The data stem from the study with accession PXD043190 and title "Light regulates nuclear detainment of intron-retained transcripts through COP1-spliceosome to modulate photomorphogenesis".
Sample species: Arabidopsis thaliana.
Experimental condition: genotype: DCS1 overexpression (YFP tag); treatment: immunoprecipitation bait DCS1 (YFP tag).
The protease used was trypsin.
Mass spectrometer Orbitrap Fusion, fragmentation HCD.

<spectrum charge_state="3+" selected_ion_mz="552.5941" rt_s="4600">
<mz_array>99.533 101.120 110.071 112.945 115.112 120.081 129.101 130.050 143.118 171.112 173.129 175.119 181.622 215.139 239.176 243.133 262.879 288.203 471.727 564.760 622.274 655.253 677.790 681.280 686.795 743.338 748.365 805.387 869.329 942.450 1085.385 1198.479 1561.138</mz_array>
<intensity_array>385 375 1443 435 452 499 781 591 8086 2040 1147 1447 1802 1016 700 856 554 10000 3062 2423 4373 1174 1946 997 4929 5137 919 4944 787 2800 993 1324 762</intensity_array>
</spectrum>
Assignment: GLLEDGEHGMVDDLR
Probability correct: 99%
Not ruled out: none close
Modifications: none
Error: -1.0 ppm
Observed mass: 1654.760 Da
Annotation: y1 (175.119), y2 (288.203), y6 (748.365), y7 (805.387), y8 (942.450), y8++ (471.727), y10++ (564.760), y11++ (622.274), y12++ (686.795), y13++ (743.338), b2 (171.112), y12-H2O++ (677.790), a2 (143.118), int. LE-CO (215.139), int. LE (243.133), Imm-H (110.071)